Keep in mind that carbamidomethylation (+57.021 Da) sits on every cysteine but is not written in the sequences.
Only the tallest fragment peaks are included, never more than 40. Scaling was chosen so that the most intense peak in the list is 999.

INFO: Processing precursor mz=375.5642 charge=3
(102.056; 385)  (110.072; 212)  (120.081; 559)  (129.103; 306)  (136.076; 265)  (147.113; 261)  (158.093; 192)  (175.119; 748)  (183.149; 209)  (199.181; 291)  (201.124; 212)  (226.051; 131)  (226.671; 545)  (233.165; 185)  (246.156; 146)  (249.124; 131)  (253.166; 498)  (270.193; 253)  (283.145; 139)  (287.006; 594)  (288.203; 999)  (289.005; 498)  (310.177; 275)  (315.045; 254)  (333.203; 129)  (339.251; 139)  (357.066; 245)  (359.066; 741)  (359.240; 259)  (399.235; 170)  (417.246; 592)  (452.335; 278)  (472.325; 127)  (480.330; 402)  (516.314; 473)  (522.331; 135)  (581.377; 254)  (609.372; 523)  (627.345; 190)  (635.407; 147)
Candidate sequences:
1) LRPIEVELR (very high, 99%)
Formula: C50H89N15O14
Theoretical neutral mass: 1123.6713 Da
Mass error: -0.5 ppm
Bond coverage: 6 of 8
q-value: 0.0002
Protein match: Cytosolic coat protein, putative (Tb09.244.2760, Q38CZ1)
Residues: 144-152
Observed mass: 1123.671 Da
What each peak is: imm(E) 102.056, y1-NH3 158.093, y1 175.119, b2-NH3 253.166, b2 270.193, y2 288.203, a3 339.251, y3-H2O 399.235, y3 417.246, a4 452.335, b4 480.330, y4 516.314, a5 581.377, b5 609.372, y5-H2O 627.345

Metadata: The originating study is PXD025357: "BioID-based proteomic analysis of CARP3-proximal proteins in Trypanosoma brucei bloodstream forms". The material is from Trypanosoma brucei. Recorded for this sample: material: cells; time: bloodstream form. Proteolysis was carried out with trypsin. Spectrometer: Q Exactive. Where isotope peaks gave a fragment's charge, it was converted to its singly charged m/z.